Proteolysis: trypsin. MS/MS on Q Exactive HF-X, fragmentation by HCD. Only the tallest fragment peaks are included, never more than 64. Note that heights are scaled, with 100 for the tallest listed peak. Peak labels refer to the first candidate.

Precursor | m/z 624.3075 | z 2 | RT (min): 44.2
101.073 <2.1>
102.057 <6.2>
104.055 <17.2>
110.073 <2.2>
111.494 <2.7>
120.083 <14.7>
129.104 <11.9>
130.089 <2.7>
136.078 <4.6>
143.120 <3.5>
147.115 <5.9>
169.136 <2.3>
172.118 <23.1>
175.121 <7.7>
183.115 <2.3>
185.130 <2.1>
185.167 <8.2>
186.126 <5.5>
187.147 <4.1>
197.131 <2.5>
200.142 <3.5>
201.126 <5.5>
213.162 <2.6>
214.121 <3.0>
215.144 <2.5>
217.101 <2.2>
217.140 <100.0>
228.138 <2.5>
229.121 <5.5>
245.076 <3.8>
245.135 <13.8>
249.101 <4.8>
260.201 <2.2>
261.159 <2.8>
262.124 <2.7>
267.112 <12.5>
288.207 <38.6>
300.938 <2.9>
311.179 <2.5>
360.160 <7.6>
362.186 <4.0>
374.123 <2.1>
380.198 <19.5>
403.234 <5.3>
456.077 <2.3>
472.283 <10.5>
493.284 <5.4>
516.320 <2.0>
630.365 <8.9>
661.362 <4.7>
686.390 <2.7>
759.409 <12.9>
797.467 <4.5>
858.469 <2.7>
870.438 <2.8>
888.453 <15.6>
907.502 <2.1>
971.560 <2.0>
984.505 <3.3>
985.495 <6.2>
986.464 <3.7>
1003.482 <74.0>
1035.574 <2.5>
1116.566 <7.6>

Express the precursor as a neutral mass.
M = (m/z − 1.00728) × 2 = 1246.600 Da.

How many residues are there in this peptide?
Its length is 10 residues.

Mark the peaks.
175.121 y_1 | 288.207 y_2 | 403.234 y_3 | 516.320 y_4 | 630.365 y_5 | 759.409 y_6 | 888.453 y_7 | 1003.482 y_8 | 1116.566 y_9 | 245.135 b_2 | 360.160 b_3 | 870.438 y_7-H2O | 986.464 y_8-NH3 | 217.140 a_2 | 200.142 internal NL-CO | 201.126 internal ID-CO | 228.138 internal NL | 229.121 internal ID | 374.123 internal DEE | 102.057 immonium E | 104.055 immonium M

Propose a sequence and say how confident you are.
MIDEENLDIR
Certainty: 0.99
Next best: none in contention

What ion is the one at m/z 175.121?
m/z 175.121 is y_1: the last residue (R), charge 1+.